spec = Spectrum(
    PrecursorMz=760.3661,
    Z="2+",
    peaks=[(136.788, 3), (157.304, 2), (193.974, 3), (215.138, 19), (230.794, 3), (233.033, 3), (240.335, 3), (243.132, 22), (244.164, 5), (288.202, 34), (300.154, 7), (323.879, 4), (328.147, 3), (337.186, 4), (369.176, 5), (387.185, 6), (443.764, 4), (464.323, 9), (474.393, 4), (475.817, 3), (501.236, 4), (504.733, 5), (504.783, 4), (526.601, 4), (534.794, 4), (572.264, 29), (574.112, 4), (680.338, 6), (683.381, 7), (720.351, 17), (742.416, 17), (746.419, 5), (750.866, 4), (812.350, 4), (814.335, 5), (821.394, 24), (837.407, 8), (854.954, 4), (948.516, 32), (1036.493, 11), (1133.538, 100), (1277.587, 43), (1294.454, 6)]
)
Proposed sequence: LEGSPNTTSETDLR (almost certain, 99%)
Chemical formula: C61H102N18O27
Theoretical neutral mass: 1518.7162 Da
Mass error: +1.0 ppm
Explained intensity: 59%
Bond coverage: 7 of 13
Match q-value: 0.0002
Interpreted peaks: {"y10": 1133.538, "y12": 1277.587, "y2": 288.202, "y7": 821.394, "b2": 243.132, "a2": 215.138, "y6": 720.351, "y9": 1036.493, "b3": 300.154, "b4": 387.185, "b4-H2O": 369.176}

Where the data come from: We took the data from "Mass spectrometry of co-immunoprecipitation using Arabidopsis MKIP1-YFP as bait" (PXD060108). The origin of the sample is Arabidopsis thaliana. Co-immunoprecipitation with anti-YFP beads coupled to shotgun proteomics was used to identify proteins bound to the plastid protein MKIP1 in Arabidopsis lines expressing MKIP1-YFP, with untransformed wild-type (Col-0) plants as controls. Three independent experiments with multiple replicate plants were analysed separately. Conditions of this sample: strain: Col-0; extract: anti-YFP co-immunoprecipitate. The protein sample was treated with trypsin for digestion. Instrument | Q Exactive. The software merged each recognised isotope cluster into one peak at charge 1.